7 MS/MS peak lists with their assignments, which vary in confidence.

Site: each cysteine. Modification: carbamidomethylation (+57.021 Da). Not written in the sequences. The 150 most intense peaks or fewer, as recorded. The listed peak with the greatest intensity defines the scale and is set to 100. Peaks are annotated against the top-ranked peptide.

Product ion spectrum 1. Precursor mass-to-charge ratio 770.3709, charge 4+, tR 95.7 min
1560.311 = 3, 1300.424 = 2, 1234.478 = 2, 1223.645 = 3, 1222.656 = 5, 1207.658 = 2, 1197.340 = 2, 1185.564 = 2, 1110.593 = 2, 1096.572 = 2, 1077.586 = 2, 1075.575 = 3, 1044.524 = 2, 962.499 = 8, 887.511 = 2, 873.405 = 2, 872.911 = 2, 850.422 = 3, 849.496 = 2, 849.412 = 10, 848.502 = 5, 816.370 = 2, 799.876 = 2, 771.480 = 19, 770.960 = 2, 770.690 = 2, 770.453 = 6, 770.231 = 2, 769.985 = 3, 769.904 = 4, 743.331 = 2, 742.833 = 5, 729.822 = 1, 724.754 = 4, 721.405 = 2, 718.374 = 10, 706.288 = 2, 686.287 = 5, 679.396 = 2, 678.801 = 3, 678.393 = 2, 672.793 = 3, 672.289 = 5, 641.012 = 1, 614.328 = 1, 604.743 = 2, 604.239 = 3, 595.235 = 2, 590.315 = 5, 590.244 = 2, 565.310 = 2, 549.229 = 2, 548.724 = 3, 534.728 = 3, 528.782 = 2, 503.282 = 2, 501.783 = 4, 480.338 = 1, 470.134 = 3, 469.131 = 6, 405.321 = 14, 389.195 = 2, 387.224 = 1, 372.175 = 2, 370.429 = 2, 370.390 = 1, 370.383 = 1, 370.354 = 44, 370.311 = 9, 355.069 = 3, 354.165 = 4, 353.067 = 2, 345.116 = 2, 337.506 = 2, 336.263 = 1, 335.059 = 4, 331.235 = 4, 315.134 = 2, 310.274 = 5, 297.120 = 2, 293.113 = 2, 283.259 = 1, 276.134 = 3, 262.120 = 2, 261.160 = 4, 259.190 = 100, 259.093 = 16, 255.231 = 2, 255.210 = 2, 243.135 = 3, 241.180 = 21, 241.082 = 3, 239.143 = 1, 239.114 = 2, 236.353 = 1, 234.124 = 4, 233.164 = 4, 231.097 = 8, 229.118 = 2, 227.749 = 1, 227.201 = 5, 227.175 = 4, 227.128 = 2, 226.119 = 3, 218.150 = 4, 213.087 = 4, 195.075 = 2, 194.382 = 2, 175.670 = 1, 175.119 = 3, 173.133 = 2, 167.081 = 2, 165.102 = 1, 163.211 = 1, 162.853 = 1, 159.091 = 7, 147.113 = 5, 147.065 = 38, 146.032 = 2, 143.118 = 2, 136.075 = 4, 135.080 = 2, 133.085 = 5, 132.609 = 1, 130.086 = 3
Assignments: {"259.09": "b2", "718.37": "y8", "849.41": "y9", "231.10": "a2", "962.50": "y10", "590.32": "y6", "147.11": "y1", "1222.66": "y12", "218.15": "y2", "354.17": "b3-H2O", "331.24": "y3", "1075.58": "y11", "850.42": "y9 isotope", "241.08": "b2-H2O", "130.09": "y1-NH3", "503.28": "y5", "372.18": "b3"}
Sequences that fit:
1. EELFQGDAFHQSDTHIFIIMGASGDLAK at M+1 - 70%
2. EELFQ[+0.9840]GDAFHQSDTHIFIIMGASGDLAK - 10%
3. EELFQGDAFHQ[+0.9840]SDTHIFIIMGASGDLAK - 10%
Protein: Glucose-6-phosphate 1-dehydrogenase (G6PD, P11413)
Protein positions: 18-45

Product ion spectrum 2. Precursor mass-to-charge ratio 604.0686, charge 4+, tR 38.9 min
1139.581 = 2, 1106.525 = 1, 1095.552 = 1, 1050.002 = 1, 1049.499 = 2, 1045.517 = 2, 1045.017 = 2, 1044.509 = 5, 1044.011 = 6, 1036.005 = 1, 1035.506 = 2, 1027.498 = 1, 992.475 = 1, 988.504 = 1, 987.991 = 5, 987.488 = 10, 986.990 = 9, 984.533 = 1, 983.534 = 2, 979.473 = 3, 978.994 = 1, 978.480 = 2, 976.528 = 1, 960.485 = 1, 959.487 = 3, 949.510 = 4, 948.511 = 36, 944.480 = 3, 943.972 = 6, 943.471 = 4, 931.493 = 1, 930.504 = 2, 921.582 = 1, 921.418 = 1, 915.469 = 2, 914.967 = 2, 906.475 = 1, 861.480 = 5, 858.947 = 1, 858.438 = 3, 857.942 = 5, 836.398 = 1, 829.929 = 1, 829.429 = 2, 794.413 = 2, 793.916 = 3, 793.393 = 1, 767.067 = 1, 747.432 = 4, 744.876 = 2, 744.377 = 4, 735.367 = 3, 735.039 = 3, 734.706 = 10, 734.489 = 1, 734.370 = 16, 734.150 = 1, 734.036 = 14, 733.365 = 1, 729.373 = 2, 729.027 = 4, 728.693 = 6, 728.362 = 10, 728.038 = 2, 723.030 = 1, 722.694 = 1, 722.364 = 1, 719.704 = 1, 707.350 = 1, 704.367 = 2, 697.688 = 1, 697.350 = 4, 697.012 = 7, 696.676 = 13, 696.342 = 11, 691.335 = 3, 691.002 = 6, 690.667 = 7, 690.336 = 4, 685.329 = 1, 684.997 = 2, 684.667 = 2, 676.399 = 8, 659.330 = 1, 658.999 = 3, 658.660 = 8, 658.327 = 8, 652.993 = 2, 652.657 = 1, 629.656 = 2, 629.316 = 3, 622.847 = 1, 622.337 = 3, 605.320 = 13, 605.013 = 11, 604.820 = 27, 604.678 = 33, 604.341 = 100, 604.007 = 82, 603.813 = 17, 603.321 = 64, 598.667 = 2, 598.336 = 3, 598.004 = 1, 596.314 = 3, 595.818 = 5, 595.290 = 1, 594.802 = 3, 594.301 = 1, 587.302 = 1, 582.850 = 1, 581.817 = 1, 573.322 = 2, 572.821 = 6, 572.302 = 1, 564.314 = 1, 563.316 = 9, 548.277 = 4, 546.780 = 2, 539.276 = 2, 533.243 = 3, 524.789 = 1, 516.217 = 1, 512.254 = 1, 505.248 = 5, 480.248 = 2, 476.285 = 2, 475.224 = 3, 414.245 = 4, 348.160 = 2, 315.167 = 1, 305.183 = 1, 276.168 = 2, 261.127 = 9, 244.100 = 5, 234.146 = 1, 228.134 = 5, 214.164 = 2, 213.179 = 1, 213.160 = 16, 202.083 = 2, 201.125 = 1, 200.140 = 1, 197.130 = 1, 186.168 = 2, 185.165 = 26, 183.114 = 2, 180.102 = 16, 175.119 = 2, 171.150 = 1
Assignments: {"185.17": "a2", "734.37": "y22^3 isotope", "213.16": "b2", "734.04": "y22^3", "696.68": "y21^3 isotope", "696.34": "y21^3", "987.49": "y20^2 isotope", "734.71": "y22^3 2nd isotope", "986.99": "y20^2", "658.66": "y20^3 isotope", "658.33": "y20^3", "697.01": "y21^3 2nd isotope", "943.97": "y19^2 isotope", "1044.01": "y21^2", "228.13": "internal-GAV", "1044.51": "y21^2 isotope", "987.99": "y20^2 2nd isotope", "857.94": "y17^2", "697.35": "y21^3 3rd isotope", "943.47": "y19^2", "744.38": "y14^2", "735.04": "y22^3 3rd isotope", "858.44": "y17^2 isotope", "622.34": "y12^2", "944.48": "y19^2 2nd isotope", "959.49": "y10", "793.92": "y15^2", "659.00": "y20^3 2nd isotope", "629.32": "y19^3", "794.41": "y15^2 isotope", "629.66": "y19^3 isotope", "214.16": "b2 isotope", "914.97": "y18^2", "978.48": "y20-NH3^2", "186.17": "a2 isotope", "1045.02": "y21^2 2nd isotope", "480.25": "y10^2", "829.43": "y16^2", "1045.52": "y21^2 3rd isotope", "915.47": "y18^2 isotope", "1035.51": "y21-NH3^2", "744.88": "y14^2 isotope", "234.15": "y2", "315.17": "internal-INS", "858.95": "y17^2 2nd isotope", "767.07": "y23^3", "960.49": "y10 isotope", "659.33": "y20^3 3rd isotope", "572.30": "y17^3", "305.18": "y3", "1036.01": "y21-NH3^2 isotope", "829.93": "y16^2 isotope"}
Sequences that fit:
1. LVINSGNGAVEDRKPSGLNGEASK at M+1 - 90%
Protein: CD44 antigen (CD44, P16070)
Protein positions: 682-705

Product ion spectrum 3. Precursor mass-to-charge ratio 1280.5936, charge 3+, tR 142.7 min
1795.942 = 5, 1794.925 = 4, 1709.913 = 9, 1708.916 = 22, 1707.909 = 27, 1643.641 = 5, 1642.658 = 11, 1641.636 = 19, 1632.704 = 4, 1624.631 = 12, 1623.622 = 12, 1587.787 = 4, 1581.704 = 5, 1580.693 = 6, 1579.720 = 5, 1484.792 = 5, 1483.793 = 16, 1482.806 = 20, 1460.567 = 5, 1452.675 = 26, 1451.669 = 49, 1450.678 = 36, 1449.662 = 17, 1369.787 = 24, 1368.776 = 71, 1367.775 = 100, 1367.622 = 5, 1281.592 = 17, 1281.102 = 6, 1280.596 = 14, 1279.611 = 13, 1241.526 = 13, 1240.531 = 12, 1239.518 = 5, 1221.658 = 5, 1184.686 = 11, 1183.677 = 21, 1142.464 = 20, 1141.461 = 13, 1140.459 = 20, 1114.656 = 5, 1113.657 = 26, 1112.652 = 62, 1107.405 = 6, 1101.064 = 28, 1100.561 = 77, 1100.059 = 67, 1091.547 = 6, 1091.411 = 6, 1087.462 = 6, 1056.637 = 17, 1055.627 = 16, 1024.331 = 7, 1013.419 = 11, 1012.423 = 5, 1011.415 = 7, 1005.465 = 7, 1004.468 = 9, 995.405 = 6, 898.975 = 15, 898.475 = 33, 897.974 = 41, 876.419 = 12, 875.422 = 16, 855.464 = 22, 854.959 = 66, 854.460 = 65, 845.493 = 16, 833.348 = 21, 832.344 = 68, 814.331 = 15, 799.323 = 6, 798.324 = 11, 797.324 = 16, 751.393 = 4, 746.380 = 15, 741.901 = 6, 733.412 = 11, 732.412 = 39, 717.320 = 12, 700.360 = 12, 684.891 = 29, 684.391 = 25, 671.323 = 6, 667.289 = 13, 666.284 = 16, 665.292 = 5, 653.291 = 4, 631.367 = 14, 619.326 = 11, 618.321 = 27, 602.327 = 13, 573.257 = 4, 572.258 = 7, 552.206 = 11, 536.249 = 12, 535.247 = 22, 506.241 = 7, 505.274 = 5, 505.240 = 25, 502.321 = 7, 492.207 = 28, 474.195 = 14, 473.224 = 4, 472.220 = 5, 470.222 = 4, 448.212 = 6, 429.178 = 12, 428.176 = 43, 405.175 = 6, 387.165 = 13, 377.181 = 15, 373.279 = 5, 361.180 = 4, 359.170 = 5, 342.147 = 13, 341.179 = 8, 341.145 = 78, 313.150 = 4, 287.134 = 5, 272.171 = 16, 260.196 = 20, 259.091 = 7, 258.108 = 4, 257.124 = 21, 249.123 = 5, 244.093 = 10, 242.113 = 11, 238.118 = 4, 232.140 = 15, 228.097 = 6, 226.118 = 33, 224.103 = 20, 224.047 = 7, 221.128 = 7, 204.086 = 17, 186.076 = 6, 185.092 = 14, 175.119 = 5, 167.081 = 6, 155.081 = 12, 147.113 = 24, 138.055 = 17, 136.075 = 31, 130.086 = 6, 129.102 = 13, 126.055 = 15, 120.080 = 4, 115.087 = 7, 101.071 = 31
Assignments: {"1367.78": "y13", "341.15": "internal-PQD", "1100.56": "y21^2 isotope", "1368.78": "y13 isotope", "1100.06": "y21^2", "854.96": "y16^2 isotope", "854.46": "y16^2", "1112.65": "y10", "428.18": "internal-SPQD", "897.97": "y17^2", "732.41": "y6", "898.48": "y17^2 isotope", "226.12": "internal-PQ", "136.08": "Imm-Y", "101.07": "Imm-Q", "684.89": "y13^2 isotope", "1101.06": "y21^2 2nd isotope", "492.21": "internal-PGSYS", "1707.91": "y16", "618.32": "b5", "1113.66": "y10 isotope", "505.24": "b4", "684.39": "y13^2", "147.11": "y1", "1369.79": "y13 2nd isotope", "855.46": "y16^2 2nd isotope", "1708.92": "y16 isotope", "257.12": "internal-QQ", "1183.68": "y11", "224.10": "internal-PGS-H2O", "1482.81": "y14", "260.20": "y2", "1641.64": "b13", "1056.64": "y9 isotope", "875.42": "b7", "1055.63": "y9", "845.49": "y7", "377.18": "b3", "746.38": "b6", "898.98": "y17^2 2nd isotope", "185.09": "internal-SP", "631.37": "y5", "1280.60": "precursor^3", "342.15": "internal-PQD isotope", "129.10": "y1-H2O", "429.18": "internal-SPQD isotope", "1624.63": "b13-H2O isotope", "1623.62": "b13-H2O", "876.42": "b7 isotope", "155.08": "internal-PG", "1184.69": "y11 isotope", "733.41": "y6 isotope", "242.11": "internal-PGS", "619.33": "b5 isotope", "244.09": "internal-QD", "1709.91": "y16 2nd isotope", "1004.47": "b8", "259.09": "internal-EE", "1005.47": "b8 isotope", "502.32": "y4", "506.24": "b4 isotope", "221.13": "a2", "167.08": "internal-SP-H2O", "130.09": "y1-NH3", "1091.55": "y21-NH3^2", "741.90": "y14^2", "405.18": "internal-YPGS", "1114.66": "y10 2nd isotope", "359.17": "b3-H2O", "249.12": "b2", "1460.57": "b12-H2O", "1795.94": "y17 isotope", "373.28": "y3", "313.15": "internal-SPQ", "120.08": "Imm-F", "1794.93": "y17", "258.11": "internal-QE", "473.22": "internal-LTEE"}
Sequences that fit:
1. TFQQIQEEEDDDYPGSYSPQDPSAGPLLTEELIK - 99%
Protein: Regulation of nuclear pre-mRNA domain-containing protein 1B (RPRD1B, Q9NQG5)
Protein positions: 149-182

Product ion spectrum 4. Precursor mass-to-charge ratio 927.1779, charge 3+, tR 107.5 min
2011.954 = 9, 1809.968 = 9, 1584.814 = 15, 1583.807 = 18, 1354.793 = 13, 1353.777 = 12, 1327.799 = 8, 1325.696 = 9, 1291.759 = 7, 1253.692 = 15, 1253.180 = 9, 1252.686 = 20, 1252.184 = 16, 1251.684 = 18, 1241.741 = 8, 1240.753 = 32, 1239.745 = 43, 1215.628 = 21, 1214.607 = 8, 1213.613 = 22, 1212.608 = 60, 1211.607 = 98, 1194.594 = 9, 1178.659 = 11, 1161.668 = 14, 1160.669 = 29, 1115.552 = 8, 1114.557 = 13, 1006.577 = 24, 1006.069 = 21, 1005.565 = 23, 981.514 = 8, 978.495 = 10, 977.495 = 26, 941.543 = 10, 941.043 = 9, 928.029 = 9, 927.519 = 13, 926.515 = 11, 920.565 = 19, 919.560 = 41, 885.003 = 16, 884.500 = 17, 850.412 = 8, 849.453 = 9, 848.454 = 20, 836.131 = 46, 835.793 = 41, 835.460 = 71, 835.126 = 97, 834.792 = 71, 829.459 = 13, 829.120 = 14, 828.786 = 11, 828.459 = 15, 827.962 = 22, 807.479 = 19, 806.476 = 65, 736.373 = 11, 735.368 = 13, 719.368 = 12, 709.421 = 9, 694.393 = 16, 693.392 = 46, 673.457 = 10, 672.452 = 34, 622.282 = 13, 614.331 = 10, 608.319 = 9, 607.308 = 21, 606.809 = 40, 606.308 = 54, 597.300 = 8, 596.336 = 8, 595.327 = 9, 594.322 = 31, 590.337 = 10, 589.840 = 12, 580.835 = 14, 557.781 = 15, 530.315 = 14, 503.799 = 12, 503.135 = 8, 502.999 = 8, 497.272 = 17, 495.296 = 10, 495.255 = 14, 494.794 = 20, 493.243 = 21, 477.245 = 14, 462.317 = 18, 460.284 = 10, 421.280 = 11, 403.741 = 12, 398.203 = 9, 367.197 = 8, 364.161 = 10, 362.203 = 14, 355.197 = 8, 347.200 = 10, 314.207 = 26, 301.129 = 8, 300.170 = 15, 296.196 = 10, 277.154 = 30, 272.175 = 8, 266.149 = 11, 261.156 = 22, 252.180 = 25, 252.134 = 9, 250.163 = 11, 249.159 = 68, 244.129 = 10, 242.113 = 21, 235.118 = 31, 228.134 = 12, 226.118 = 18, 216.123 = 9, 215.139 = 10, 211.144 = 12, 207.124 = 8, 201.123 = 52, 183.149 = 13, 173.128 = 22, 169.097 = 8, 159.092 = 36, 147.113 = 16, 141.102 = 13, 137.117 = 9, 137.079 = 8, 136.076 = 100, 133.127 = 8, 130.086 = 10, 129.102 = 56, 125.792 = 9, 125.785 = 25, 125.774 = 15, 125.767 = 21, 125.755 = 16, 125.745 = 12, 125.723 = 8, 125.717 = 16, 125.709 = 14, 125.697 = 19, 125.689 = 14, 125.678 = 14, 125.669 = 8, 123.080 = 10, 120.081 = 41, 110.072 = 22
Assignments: {"136.08": "Imm-Y", "1211.61": "y10", "835.13": "y23^3 isotope", "835.46": "y23^3 2nd isotope", "834.79": "y23^3", "249.16": "a2", "1212.61": "y10 isotope", "129.10": "y1-H2O", "606.31": "y10^2", "835.79": "y23^3 3rd isotope", "606.81": "y10^2 isotope", "594.32": "internal-PPATQV", "277.15": "b2", "314.21": "internal-LIS", "977.50": "y8", "110.07": "Imm-H", "1213.61": "y10 2nd isotope", "261.16": "y2", "493.24": "y4", "607.31": "y10^2 2nd isotope", "1252.69": "y23^2 2nd isotope", "848.45": "y7", "1251.68": "y23^2", "1583.81": "y14", "497.27": "internal-PATQV", "147.11": "y1", "1252.18": "y23^2 isotope", "557.78": "y9^2", "1584.81": "y14 isotope", "362.20": "y3", "495.26": "internal-PPATQ", "477.25": "internal-LPHE", "735.37": "y6", "1114.56": "y9", "622.28": "y5", "719.37": "internal-PHEILE", "1353.78": "b13", "736.37": "y6 isotope", "250.16": "a2 isotope", "266.15": "internal-PPA", "978.50": "y8 isotope", "364.16": "internal-PHE", "130.09": "y1-NH3", "296.20": "internal-LIS-H2O", "244.13": "y2-NH3", "595.33": "internal-PPATQV isotope", "398.20": "internal-PATQ", "1809.97": "y16", "849.45": "y7 isotope", "1253.18": "y23^2 3rd isotope", "137.08": "Imm-Y isotope", "596.34": "internal-PATQVV", "597.30": "y10-H2O^2", "1214.61": "y10 3rd isotope", "367.20": "internal-PPAT", "1115.55": "y9 isotope"}
Sequences that fit:
1. YLPPATQVVLISATLPHEILEMTNK at M+1 - 90%
Protein: Eukaryotic initiation factor 4A-III (EIF4A3, P38919)
Protein positions: 207-231

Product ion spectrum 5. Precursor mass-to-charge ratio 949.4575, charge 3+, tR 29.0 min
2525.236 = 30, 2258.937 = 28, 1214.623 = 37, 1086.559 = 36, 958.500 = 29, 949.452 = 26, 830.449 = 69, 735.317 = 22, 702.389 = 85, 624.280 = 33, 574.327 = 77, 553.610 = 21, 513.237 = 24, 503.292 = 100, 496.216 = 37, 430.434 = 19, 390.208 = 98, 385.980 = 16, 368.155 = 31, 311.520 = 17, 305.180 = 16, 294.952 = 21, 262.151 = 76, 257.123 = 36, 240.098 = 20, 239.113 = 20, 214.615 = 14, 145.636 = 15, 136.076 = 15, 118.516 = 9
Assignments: {"503.29": "y4", "390.21": "y3", "702.39": "y6", "574.33": "y5", "262.15": "y2", "830.45": "y7", "1214.62": "y10", "1086.56": "y9", "257.12": "internal-QQ", "958.50": "y8", "513.24": "internal-QQQQ", "735.32": "b6", "136.08": "Imm-Y"}
Sequences that fit:
1. LSYDQQQQQQQQQQQQQQALQSR at M+1 - 90%
Protein: Retinoic acid-induced protein 1 (RAI1, Q7Z5J4)
Protein positions: 274-296

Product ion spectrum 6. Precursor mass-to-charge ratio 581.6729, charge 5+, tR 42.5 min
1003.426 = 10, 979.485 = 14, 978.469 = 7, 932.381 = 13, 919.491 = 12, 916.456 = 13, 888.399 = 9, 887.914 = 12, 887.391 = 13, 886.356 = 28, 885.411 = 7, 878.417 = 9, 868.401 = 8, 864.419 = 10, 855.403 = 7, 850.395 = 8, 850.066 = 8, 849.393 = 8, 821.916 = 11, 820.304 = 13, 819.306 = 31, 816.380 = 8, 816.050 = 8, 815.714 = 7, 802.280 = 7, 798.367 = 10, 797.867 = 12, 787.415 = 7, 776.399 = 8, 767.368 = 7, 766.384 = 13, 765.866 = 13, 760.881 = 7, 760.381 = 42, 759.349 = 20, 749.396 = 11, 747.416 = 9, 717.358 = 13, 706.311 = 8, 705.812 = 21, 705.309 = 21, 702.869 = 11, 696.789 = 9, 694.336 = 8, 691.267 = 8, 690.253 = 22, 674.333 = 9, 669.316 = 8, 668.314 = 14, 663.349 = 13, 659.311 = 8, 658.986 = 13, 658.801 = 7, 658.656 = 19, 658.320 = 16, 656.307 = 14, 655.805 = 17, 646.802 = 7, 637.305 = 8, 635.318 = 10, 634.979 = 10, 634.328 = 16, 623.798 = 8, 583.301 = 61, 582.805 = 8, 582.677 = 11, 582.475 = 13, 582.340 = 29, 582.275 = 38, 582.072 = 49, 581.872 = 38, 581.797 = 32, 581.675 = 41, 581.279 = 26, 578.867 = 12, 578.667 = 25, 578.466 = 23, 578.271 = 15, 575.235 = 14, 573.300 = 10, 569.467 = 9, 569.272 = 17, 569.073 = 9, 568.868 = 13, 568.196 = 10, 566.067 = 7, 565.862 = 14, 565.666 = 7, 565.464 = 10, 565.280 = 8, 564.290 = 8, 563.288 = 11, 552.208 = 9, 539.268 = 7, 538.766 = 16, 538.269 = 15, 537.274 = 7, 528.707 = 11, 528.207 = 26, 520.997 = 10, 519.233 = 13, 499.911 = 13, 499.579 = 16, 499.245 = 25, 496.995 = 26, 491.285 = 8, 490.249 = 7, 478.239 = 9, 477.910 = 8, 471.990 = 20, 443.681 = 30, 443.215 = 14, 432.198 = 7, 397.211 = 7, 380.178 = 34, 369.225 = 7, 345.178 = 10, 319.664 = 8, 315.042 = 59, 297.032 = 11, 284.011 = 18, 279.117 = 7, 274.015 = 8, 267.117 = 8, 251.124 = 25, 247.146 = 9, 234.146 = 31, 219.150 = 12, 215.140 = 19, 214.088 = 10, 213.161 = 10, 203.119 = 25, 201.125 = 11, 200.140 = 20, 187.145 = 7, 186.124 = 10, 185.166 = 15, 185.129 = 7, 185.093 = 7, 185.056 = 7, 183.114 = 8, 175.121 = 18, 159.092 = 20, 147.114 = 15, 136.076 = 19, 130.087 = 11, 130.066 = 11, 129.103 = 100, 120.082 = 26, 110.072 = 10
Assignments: {"129.10": "y1-H2O", "582.07": "precursor^5 2nd isotope", "581.68": "precursor^5", "581.87": "precursor^5 isotope", "582.28": "precursor^5 3rd isotope", "234.15": "y2", "819.31": "b7", "578.67": "precursor-NH3^5 2nd isotope", "499.25": "y12^3", "578.47": "precursor-NH3^5 isotope", "705.31": "b12^2", "705.81": "b12^2 isotope", "159.09": "Imm-W", "136.08": "Imm-Y", "658.66": "y16^3 isotope", "655.81": "y10^2", "569.27": "precursor-CH4SO^5 2nd isotope", "499.58": "y12^3 isotope", "658.32": "y16^3", "147.11": "y1", "578.27": "precursor-NH3^5", "575.24": "b5", "656.31": "y10^2 isotope", "568.87": "precursor-CH4SO^5", "658.99": "y16^3 2nd isotope", "499.91": "y12^3 2nd isotope", "820.30": "b7 isotope", "932.38": "b8", "578.87": "precursor-NH3^5 3rd isotope", "797.87": "b14^2", "130.09": "y1-NH3", "345.18": "y3-H2O", "798.37": "b14^2 isotope", "1003.43": "b9", "569.07": "precursor-CH4SO^5 isotope", "849.39": "y21^3", "816.05": "y20^3 isotope", "706.31": "b12^2 2nd isotope", "491.29": "y4", "816.38": "y20^3 2nd isotope", "319.66": "y5^2", "802.28": "b7-NH3", "432.20": "b11^3", "815.71": "y20^3", "767.37": "y6", "279.12": "b5-H2O^2", "646.80": "y10-H2O^2"}
Sequences that fit:
1. KDDTDDEIAKYDGKWEVEEM[+15.9949]KESK - 98%
Protein: Calnexin (CANX, P27824)
Protein positions: 90-113

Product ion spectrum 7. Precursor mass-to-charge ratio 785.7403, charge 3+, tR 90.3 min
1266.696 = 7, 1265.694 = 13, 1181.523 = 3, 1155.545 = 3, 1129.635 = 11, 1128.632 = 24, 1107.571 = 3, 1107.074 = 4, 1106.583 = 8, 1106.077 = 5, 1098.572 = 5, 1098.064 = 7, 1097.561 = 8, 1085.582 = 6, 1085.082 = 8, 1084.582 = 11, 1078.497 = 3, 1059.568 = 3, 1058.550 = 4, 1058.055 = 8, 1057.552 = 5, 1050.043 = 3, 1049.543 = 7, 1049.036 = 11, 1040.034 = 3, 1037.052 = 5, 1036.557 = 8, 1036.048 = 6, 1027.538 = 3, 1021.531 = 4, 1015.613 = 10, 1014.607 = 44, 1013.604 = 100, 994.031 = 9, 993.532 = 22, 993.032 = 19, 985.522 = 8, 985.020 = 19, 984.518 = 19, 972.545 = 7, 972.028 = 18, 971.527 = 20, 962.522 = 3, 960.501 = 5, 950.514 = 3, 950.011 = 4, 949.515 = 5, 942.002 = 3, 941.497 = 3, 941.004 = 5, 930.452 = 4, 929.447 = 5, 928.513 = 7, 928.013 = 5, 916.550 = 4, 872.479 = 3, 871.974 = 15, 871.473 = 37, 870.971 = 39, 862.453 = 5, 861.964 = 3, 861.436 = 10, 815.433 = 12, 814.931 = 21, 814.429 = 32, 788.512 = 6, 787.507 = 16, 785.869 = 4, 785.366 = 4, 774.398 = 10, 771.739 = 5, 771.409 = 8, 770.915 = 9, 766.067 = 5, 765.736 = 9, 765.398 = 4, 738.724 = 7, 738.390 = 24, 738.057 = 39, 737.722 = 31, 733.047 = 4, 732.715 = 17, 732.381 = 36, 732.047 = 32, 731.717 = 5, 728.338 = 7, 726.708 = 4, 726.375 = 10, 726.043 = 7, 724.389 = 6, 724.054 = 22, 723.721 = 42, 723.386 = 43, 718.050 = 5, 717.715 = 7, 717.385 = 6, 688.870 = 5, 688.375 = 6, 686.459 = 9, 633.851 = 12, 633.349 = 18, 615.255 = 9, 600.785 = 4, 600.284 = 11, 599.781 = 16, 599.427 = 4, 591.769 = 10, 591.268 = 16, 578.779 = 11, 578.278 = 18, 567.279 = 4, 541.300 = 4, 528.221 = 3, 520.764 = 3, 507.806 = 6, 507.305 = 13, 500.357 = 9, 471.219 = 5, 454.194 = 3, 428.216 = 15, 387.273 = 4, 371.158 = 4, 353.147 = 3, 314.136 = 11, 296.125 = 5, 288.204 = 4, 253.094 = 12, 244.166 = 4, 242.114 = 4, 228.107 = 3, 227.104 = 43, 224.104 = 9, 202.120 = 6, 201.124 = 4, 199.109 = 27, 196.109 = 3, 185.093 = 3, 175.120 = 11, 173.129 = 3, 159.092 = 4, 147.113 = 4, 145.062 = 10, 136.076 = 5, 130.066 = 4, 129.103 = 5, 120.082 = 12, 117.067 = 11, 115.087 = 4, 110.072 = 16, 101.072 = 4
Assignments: {"1013.60": "y9", "1014.61": "y9 isotope", "227.10": "internal-PE", "870.97": "y15^2", "738.06": "y19^3 isotope", "871.47": "y15^2 isotope", "814.43": "y14^2", "737.72": "y19^3", "199.11": "internal-PE-CO", "738.39": "y19^3 2nd isotope", "1128.63": "y10", "993.53": "y17^2 isotope", "814.93": "y14^2 isotope", "985.02": "y17-NH3^2 isotope", "993.03": "y17^2", "984.52": "y17-NH3^2", "633.35": "y11^2", "110.07": "Imm-H", "787.51": "y7", "871.97": "y15^2 2nd isotope", "507.31": "y9^2", "1265.69": "y11", "120.08": "Imm-F", "253.09": "internal-HD", "815.43": "y14^2 2nd isotope", "633.85": "y11^2 isotope", "314.14": "internal-SPE", "175.12": "y1", "1129.64": "y10 isotope", "1049.04": "y18-NH3^2", "117.07": "a2", "145.06": "b2", "1015.61": "y9 2nd isotope", "224.10": "b3-H2O", "686.46": "y6", "770.92": "y13^2", "500.36": "y4", "994.03": "y17^2 2nd isotope", "1097.56": "y19-NH3^2", "1058.06": "y18^2 isotope", "1106.58": "y19^2 isotope", "985.52": "y17-NH3^2 2nd isotope", "1049.54": "y18-NH3^2 isotope", "1266.70": "y11 isotope", "738.72": "y19^3 3rd isotope", "1098.06": "y19-NH3^2 isotope", "788.51": "y7 isotope", "688.38": "y12-H2O^2", "507.81": "y9^2 isotope", "941.00": "y16-NH3^2", "1098.57": "y19-NH3^2 2nd isotope", "862.45": "y15-NH3^2", "1057.55": "y18^2", "1106.08": "y19^2", "471.22": "internal-PESR[+0.9840]", "296.13": "internal-SPE-H2O", "949.52": "y16^2", "101.07": "Imm-Q", "599.43": "y5", "916.55": "y8", "201.12": "internal-LS", "288.20": "y2", "387.27": "y3", "371.16": "b4", "1058.55": "y18^2 2nd isotope", "950.01": "y16^2 isotope", "242.11": "b3", "872.48": "y15^2 3rd isotope", "950.51": "y16^2 2nd isotope", "1050.04": "y18-NH3^2 2nd isotope", "173.13": "internal-LS-CO", "353.15": "b4-H2O", "228.11": "internal-PE isotope", "185.09": "internal-SP", "528.22": "internal-FQHD", "861.96": "y15-H2O^2"}
Sequences that fit:
1. GSPESR[+0.9840]LSFQHDPETSVLVLR - 99%
Protein: Neutral alpha-glucosidase AB (GANAB, Q14697)
Protein positions: 909-929

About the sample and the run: The sample was obtained from Homo sapiens. Cleavage enzyme: trypsin. Fragmentation: HCD.